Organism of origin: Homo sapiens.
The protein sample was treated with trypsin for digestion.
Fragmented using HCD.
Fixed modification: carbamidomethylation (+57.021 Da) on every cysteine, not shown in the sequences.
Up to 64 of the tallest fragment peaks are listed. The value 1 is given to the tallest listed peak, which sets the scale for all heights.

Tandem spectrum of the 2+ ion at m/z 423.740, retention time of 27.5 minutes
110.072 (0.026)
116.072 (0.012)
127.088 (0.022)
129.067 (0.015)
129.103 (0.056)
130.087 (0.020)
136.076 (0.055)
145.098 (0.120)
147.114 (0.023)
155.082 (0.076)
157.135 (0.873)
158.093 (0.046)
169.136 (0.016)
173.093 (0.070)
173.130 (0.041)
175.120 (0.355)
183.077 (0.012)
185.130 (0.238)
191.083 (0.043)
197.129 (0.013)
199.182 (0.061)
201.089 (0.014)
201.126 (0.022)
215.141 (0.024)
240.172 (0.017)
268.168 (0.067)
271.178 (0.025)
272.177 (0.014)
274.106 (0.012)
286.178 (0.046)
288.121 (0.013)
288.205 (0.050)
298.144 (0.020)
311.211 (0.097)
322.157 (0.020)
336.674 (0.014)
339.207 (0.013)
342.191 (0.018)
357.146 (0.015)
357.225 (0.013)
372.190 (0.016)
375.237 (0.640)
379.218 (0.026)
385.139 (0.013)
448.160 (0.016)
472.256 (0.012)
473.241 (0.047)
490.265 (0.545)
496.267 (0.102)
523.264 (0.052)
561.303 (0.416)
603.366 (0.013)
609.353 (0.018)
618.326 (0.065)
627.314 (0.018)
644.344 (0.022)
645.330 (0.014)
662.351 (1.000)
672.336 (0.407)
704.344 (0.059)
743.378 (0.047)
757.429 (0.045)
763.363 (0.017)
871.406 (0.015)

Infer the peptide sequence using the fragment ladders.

Precursor: m/z 423.740; charge: 2+; neutral mass: 845.465 Da.

The y ions, taken from the C-terminus, build up from water plus a proton (19.018):
y1 175.120: +156.102 = R
y2 288.205: +113.085 = L/I
y3 375.237: +87.032 = S
y4 490.265: +115.028 = D
y5 561.303: +71.038 = A
y6 662.351: +101.048 = T
Spacing between the final y ion and MH+: 184.12 = a gap that could be A + L/I

Stepping through the b ions from the N-terminus, beginning from a proton (1.007):
b2 185.130: +184.123 = a gap that could be A + L/I
b3 286.178: +101.048 = T

Result: <gap 184.123>TADSLR, incomplete where a mass is shown. Read L as L or I.

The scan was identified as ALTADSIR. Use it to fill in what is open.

184.123 = AL (calculated 184.121)
The whole peptide comes to 845.461 Da, against 845.465 measured.

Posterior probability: 99%
Annotated peaks: 175.120: y1 | 288.205: y2 | 375.237: y3 | 490.265: y4 | 561.303: y5 | 662.351: y6 | 185.130: b2 | 286.178: b3 | 158.093: y1-NH3 | 271.178: y2-NH3 | 357.225: y3-H2O | 472.256: y4-H2O | 473.241: y4-NH3 | 644.344: y6-H2O | 645.330: y6-NH3 | 757.429: y7-H2O | 379.218: y7-H2O²⁺ | 268.168: b3-H2O | 339.207: b4-H2O | 157.135: a2 | 145.098: int. TA-CO | 155.082: int. TA-H2O | 173.093: int. TA | 173.130: int. SI-CO | 197.129: int. LT-H2O | 201.126: int. SI | 215.141: int. LT | 274.106: int. ADS | 288.121: int. TAD